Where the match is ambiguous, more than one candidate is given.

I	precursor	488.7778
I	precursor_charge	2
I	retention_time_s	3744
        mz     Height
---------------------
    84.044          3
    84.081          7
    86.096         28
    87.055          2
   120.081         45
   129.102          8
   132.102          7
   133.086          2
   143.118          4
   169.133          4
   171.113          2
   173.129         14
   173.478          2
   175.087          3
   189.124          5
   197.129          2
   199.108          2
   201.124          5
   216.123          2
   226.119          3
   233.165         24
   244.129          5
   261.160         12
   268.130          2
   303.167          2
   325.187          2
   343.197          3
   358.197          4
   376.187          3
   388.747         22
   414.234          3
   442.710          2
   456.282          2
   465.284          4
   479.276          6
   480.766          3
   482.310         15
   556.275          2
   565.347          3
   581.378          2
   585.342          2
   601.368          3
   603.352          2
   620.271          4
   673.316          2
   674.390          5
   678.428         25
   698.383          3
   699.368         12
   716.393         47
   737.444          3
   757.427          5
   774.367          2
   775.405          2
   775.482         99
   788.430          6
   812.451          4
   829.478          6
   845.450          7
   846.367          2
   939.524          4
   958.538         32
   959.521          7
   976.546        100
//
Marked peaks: 132.102 = y1 +L, 189.124 = y2 +G, 303.167 = y3 +N, 601.368 = y6 +KVA, 716.393 = y7 +D, 829.478 = y8 +L, 261.160 = b2 +FL, 376.187 = b3 +D, 603.352 = b5 +KV, 674.390 = b6 +A, 788.430 = b7 +N, 845.450 = b8 +G, 171.113 = y2-H2O, 698.383 = y7-H2O, 699.368 = y7-NH3, 812.451 = y8-NH3, 244.129 = b4-NH3²⁺, 585.342 = b5-H2O, 233.165 = a2, 976.546 = p, 343.197 = int. DKV, 414.234 = int. DKVA, 456.282 = int. LDKV, 84.081 = immonium K-NH3, 86.096 = immonium L/I, 87.055 = immonium N, 120.081 = immonium F
Candidates, best first:
1. FLDKVANGL (firm)
Mods: none | Matched intensity: 53% | Backbone bonds with an ion: 7 of 8 | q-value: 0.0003 | Source protein: Major facilitator superfamily domain-containing protein 12 (MFSD12, Q6NUT3) | Taxon: Homo sapiens | Residues whose order the peaks leave open: K4-V5
Apparently also in the isolation window: SLPPVPPRL (2+, m/z 488.30): 201.124 = b2, 482.310 = y4, 581.378 = y5, 678.428 = y6, 775.482 = y7

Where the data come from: The origin of the sample is Homo sapiens. Sample conditions: run type: fraction series; strain: SK-N-MC expressing HLA-A*02:01; material: cells; health: Ewing sarcoma; treatment: untreated; extract: HLA class I peptides (bb7.2 immunoprecipitation); fraction: 10. Which protease was used? None; the peptides were measured undigested. Instrument: Orbitrap Fusion.